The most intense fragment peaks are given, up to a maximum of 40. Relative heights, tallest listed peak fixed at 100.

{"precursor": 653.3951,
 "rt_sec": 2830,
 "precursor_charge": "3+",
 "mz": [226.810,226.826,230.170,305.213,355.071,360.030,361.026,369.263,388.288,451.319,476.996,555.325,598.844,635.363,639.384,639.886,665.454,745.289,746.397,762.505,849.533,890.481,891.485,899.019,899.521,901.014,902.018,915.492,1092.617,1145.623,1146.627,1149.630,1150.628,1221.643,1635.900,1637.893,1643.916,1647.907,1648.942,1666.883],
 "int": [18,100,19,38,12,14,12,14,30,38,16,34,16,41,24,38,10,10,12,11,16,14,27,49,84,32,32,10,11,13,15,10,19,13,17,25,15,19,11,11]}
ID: (+304.21)-K(+304.21)EGADSPTLK(+304.21), probability 99%
Mods: a TMTpro tag on the N-terminus, a TMTpro tag on K1 and a TMTpro tag on K10
Formula: C68[13C]21H151N15[15N]6O26
Calculated mass: 1957.1666 Da
Precursor error: -1.6 ppm
Bonds covered: 6 of 9
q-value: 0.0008
Species: Bdellovibrio bacteriovorus
Measured neutral mass: 1957.163 Da
Labelled peaks:
451.32: y1
665.45: y3
762.51: y4
849.53: y5
1092.62: y8
1221.64: y9
369.26: b1++
555.33: b5++
598.84: b6++
305.21: cleaved tag

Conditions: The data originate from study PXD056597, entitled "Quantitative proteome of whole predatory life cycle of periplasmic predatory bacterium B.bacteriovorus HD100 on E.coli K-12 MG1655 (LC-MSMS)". Species: Bdellovibrio bacteriovorus HD100. The sample: strain: HD100 and K-12 MG1655; material: cell pellet; genotype: wild type; medium: Ca/HEPES buffer. Protease used: trypsin. The instrument used was Orbitrap Fusion Lumos.